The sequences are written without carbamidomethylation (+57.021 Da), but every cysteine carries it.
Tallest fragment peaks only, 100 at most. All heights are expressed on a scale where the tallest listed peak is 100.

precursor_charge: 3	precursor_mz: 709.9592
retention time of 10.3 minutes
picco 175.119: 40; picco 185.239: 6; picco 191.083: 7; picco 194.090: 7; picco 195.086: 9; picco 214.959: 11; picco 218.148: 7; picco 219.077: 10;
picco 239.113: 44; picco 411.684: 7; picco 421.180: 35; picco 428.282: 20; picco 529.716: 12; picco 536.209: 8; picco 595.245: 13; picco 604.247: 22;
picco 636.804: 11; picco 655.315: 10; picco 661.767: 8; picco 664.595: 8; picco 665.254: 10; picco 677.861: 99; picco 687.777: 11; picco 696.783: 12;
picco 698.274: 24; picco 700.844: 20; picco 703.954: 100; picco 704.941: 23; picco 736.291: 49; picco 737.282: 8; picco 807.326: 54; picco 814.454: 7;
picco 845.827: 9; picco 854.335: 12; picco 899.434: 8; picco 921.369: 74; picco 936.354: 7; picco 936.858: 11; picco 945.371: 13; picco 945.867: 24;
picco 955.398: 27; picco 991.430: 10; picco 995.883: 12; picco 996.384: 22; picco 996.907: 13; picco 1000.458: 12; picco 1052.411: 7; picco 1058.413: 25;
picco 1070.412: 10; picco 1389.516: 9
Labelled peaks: 175.119 is y1; 239.113 is b2; 411.684 is b7-H2O²⁺; 421.180 is y3; 529.716 is y9²⁺; 536.209 is y4; 595.245 is b10-H2O²⁺; 604.247 is b10²⁺; 665.254 is y5; 687.777 is b12-H2O²⁺; 696.783 is b12²⁺; 703.954 is precursor-H2O³⁺; 736.291 is y6; 807.326 is y7; 845.827 is b15-NH3²⁺; 854.335 is b15²⁺; 921.369 is y8; 936.354 is y16-H2O²⁺; 936.858 is y16-NH3²⁺; 945.371 is y16²⁺; 945.867 is y16²⁺ M+1; 955.398 is b8; 995.883 is y17²⁺; 996.384 is y17²⁺ M+1; 1052.411 is b9-H2O; 1058.413 is y9; 1070.412 is b9; 1389.516 is y12
Assignment: HTENEKTDDHNAAEDMDR (confidence 99%)
Elemental formula: C82H126N28O37S
Calculated mass: 2126.8559 Da
Share of listed intensity explained: 67%
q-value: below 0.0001
Organism: Nasonia vitripennis
Precursor neutral mass: 2126.856 Da
Order not shown by the fragments: E3-K6, T7-D8, M16-D17

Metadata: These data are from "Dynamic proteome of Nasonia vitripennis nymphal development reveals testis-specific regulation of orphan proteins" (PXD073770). The sample was prepared from Nasonia vitripennis. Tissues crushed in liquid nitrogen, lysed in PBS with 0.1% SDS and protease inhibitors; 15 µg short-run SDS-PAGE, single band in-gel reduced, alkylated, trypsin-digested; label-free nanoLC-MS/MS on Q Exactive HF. Peptides were produced with trypsin as the protease. Acquired on Q Exactive HF.